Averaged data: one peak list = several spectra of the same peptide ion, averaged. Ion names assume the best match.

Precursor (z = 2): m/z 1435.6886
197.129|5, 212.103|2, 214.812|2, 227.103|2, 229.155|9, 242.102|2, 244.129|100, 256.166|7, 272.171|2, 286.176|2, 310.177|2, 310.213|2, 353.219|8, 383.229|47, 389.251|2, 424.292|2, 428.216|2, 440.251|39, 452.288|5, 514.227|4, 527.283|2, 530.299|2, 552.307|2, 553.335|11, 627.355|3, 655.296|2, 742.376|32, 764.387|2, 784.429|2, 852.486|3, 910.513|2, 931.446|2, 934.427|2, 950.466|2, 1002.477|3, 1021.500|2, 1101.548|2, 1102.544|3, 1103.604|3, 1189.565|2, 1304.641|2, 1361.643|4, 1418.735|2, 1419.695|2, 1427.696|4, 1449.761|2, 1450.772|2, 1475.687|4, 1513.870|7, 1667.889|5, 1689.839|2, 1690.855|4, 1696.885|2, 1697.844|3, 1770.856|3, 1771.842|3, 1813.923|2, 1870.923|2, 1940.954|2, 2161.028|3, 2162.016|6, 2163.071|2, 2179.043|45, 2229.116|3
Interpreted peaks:
310.177	y2 +YK
552.307	y4 +IE
764.387	y13++
655.296	b6
931.446	b8 +YL
1002.477	b9 +A
1101.548	b10 +V
272.171	a3
1102.544	b10 13C
Rank 1: ELGMHSYLAVGQGSQNESLMSVIEYK, highly likely
Modifications: none; Elemental formula: C124H196N32O42S2; Share of listed intensity explained: 5%; Backbone bonds with an ion: 7 of 25; Taxon: Escherichia coli; Order not shown by the fragments: E1-S6, Y7-L8, G11-G13, S14-V22, I23-E24, Y25-K26

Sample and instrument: The sample originates from Escherichia coli. Fragmentation type: HCD.